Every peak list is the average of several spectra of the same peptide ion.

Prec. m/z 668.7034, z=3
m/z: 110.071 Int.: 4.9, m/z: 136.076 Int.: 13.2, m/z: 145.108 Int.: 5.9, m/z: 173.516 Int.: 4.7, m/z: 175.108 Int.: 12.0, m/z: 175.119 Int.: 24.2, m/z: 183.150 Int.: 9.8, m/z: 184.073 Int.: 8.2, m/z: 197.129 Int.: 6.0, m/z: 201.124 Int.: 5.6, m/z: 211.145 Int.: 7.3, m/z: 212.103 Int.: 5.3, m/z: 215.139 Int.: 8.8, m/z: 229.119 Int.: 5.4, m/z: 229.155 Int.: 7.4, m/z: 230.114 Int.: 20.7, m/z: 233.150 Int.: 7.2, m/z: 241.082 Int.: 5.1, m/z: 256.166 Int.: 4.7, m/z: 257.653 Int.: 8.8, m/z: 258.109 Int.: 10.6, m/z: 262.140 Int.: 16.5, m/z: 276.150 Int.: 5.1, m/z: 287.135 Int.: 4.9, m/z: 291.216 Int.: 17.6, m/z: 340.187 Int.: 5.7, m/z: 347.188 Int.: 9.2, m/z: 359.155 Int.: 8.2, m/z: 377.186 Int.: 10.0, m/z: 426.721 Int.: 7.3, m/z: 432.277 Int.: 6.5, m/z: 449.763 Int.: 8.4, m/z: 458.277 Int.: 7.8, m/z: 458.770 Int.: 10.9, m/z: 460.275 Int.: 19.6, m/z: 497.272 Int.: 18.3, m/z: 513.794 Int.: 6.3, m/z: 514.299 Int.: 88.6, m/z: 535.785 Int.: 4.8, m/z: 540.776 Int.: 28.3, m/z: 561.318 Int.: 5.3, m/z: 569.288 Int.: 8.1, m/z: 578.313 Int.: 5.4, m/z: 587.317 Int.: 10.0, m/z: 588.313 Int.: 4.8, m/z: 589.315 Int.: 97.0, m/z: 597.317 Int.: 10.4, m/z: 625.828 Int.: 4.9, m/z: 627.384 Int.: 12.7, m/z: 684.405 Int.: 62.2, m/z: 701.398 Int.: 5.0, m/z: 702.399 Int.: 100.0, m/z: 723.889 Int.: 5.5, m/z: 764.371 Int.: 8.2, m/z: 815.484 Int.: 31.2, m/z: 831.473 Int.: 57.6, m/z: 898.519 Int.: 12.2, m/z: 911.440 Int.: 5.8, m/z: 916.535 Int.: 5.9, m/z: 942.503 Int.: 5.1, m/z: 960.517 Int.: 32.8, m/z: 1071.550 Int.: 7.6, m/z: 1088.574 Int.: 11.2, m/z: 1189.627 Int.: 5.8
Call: [iTRAQ4plex]-MALELLTQEFGIPIER
Probability correct: 99%
Alternatives: n/a
Mods: an iTRAQ 4-plex tag on the N-terminus; Monoisotopic mass: 2003.0883 Da; Share of listed intensity explained: 74%; Bond coverage: 13 of 15
Fragment annotation: 175.119 = y1; 514.299 = y4; 257.653 = y4++; 627.384 = y5; 684.405 = y6; 831.473 = y7; 960.517 = y8; 1088.574 = y9; 1189.627 = y10; 276.150 = b1; 347.188 = b2; 460.275 = b3; 589.315 = b4; 702.399 = b5; 815.484 = b6; 916.535 = b7; 287.135 = y2-NH3; 497.272 = y4-NH3; 942.503 = y8-H2O; 1071.550 = y9-NH3; 535.785 = y9-H2O++; 898.519 = b7-H2O; 432.277 = a3; 561.318 = a4; 183.150 = internal IP-CO; 197.129 = internal LT-H2O; 211.145 = internal IP; 212.103 = internal TQ-H2O; 215.139 = internal LT; 230.114 = internal TQ; 258.109 = internal QE; 340.187 = internal PIE; 359.155 = internal TQE; 145.108 = whole tag

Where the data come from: Sample source (organism): Plasmodium falciparum. Fragmented using HCD.